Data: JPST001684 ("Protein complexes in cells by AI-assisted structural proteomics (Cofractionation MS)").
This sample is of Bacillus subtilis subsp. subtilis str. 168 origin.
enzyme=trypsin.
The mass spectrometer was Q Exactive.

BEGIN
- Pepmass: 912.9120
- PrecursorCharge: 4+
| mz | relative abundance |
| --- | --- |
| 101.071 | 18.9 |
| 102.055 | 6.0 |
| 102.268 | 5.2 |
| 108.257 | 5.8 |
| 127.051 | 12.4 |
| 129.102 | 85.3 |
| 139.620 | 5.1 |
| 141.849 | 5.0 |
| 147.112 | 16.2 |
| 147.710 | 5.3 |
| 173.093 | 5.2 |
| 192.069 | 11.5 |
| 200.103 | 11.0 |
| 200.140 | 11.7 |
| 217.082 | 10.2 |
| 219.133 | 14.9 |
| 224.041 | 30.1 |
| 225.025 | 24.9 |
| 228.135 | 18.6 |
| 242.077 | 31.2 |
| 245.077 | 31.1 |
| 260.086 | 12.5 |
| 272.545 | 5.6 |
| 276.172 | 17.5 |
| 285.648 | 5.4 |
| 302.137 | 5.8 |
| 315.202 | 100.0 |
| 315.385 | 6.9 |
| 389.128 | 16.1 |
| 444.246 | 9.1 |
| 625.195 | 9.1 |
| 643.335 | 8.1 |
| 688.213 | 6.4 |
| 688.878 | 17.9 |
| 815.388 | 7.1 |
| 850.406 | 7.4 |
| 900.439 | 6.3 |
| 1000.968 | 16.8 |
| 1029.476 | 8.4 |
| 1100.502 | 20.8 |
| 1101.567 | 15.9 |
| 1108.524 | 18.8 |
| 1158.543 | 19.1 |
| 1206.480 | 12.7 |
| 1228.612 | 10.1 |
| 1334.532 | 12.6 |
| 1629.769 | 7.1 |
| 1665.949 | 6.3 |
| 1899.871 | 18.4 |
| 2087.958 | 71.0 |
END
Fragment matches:
147.112 → y1
315.202 → y3
444.246 → y4
643.335 → y6
900.439 → y8
1029.476 → y9
1228.612 → y11
850.406 → y16^2
1899.871 → y18
1000.968 → y19^2
2087.958 → y20
1108.524 → y21^2
260.086 → b3
389.128 → b4
1206.480 → b12
1334.532 → b13
129.102 → y1-H2O
200.140 → y2-H2O
127.051 → b2-H2O
242.077 → b3-H2O
688.213 → b7-H2O
173.093 → int TA
200.103 → int AQ
217.082 → int ES
228.135 → int QV
245.077 → int DE
101.071 → imm(Q)
102.055 → imm(E)
Possible peptides:
#1 GSDESDDAKTEAQVQSTAEAGQ(+0.98)DVAKEEQAQEPAK, 80%
#2 none of these, 20%
Precursor neutral mass: 3647.619 Da